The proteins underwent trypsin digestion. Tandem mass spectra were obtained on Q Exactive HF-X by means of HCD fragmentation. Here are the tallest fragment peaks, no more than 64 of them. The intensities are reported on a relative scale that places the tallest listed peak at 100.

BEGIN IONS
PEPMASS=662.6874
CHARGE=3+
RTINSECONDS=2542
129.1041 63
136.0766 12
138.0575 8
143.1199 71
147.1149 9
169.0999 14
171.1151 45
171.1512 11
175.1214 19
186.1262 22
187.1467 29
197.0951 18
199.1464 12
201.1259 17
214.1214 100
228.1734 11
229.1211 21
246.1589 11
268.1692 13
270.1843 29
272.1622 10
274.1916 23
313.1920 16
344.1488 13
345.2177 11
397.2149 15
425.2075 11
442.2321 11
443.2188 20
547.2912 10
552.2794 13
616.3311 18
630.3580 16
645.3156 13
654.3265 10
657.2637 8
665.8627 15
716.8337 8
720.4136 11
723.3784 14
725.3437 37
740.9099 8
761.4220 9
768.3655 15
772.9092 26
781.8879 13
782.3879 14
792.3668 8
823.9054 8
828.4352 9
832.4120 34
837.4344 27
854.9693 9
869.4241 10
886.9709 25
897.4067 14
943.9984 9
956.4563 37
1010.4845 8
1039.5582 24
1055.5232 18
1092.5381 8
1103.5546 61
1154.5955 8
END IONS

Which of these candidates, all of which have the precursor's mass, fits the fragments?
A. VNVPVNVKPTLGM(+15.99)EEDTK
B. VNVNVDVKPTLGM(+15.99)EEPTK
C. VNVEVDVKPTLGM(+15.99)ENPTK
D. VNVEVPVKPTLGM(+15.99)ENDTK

VNVEVDVKPTLGM(+15.99)ENPTK, listed as C.

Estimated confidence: near certain, 99%
Annotation:
* 147.1149 = y1 +K
* 345.2177 = y3 +PT
* 792.3668 = y7
* 1103.5546 = y10 +PTL
* 552.2794 = y10++
* 616.3311 = y11++ +K
* 665.8627 = y12++ +V
* 723.3784 = y13++ +D
* 772.9092 = y14++ +V
* 837.4344 = y15++ +E
* 886.9709 = y16++ +V
* 943.9984 = y17++ +N
* 214.1214 = b2 +VN
* 313.1920 = b3 +V
* 442.2321 = b4 +E
* 129.1041 = y1-H2O
* 1039.5582 = y10-CH4SO
* 740.9099 = y14-CH4SO++
* 828.4352 = y15-H2O++
* 854.9693 = y16-CH4SO++
* 197.0951 = b2-NH3
* 425.2075 = b4-NH3
* 186.1262 = a2
* 272.1622 = internal TLG
* 344.1488 = internal EVD
* 443.2188 = internal VEVD
Likely also present: AVVVSTNSGYTAR [z=2] - b2 171.1151, y1 175.1214, y2 246.1589, b3 270.1843, y6 654.3265, y8 869.4241, y9 956.4563, y10 1055.5232, y11 1154.5955